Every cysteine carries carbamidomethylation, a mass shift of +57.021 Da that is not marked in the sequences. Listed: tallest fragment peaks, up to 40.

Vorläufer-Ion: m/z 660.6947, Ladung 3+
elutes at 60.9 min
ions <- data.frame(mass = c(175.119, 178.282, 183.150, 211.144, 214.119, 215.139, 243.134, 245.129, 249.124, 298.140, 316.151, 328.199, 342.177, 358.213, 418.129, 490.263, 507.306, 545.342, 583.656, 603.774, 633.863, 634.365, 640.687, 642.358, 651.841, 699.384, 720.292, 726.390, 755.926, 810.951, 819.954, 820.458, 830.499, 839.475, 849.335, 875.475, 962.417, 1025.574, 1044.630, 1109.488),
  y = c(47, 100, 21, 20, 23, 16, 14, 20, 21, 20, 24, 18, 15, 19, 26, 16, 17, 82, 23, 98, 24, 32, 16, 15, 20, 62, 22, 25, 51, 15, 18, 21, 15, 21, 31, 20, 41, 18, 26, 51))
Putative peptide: VNQQLMLQSVLHVLSDR
How sure: 99%
Elemental formula: C85H146N26O26S; Calculated mass: 1979.0622 Da; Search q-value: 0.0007
Identified fragments:
699.384,y12++
755.926,y13++
175.119,y1
634.365,y11++ M+1
726.390,y6
316.151,LSD internal
633.863,y11++
214.119,b2
820.458,y14++ M+1
839.475,y7
875.475,y15-NH3++
298.140,LSD-H2O internal
358.213,LML internal
819.954,y14++
1025.574,y9
490.263,y4
810.951,y14-H2O++
342.177,b3

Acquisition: Experimental condition: organism: Bacillus subtilis; material: purified RNA polymerase complex; genotype: RNAP from helD and rpoE (delta) deletion strain; treatment: HelD added; extract: SEC-enriched crosslinked peptides; fraction: SEC fraction 8. Peptides were produced with trypsin as the protease. Instrument used: Orbitrap Fusion Lumos.